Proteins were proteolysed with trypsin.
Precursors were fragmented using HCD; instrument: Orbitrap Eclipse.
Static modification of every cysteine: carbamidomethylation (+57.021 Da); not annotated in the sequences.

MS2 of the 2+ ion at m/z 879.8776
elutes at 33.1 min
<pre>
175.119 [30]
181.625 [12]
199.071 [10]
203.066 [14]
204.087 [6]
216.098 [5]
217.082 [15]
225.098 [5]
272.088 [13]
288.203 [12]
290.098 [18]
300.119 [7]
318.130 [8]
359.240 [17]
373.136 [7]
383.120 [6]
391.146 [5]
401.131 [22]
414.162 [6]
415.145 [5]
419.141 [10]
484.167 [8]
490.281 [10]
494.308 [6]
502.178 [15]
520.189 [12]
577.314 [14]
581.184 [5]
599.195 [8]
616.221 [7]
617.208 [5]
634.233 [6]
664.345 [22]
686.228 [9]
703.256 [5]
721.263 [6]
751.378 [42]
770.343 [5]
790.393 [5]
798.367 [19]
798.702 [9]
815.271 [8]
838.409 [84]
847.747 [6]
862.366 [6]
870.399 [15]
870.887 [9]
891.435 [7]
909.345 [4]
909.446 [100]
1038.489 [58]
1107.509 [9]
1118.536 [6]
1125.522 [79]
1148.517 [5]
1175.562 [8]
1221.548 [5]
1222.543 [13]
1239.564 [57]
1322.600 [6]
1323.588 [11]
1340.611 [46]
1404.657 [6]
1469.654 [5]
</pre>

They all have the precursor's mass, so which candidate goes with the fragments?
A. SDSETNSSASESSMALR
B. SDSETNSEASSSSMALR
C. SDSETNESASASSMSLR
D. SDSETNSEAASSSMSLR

B

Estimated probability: 0.99
Explained peaks:
909.45: y9+
838.41: y8+
1125.52: y11+
1038.49: y10+
1239.56: y12+
1340.61: y13+
751.38: y7+
175.12: y1+
664.35: y6+
401.13: b4-H2O+
290.10: b3+
359.24: y3+
217.08: int SE
502.18: b5-H2O+
203.07: b2+
577.31: y5+
1222.54: y12-NH3+
272.09: b3-H2O+
288.20: y2+
520.19: b5+
1323.59: y13-NH3+
419.14: b4+
199.07: int SE-H2O
490.28: y4+
1107.51: y11-H2O+
318.13: int SET
616.22: b6-H2O+
300.12: int SET-H2O
891.44: y9-H2O+
721.26: b7+
634.23: b6+
1322.60: y13-H2O+
1469.65: y14+
1221.55: y12-H2O+
617.21: b6-NH3+
216.10: int TN
391.15: a4+
703.26: b7-H2O+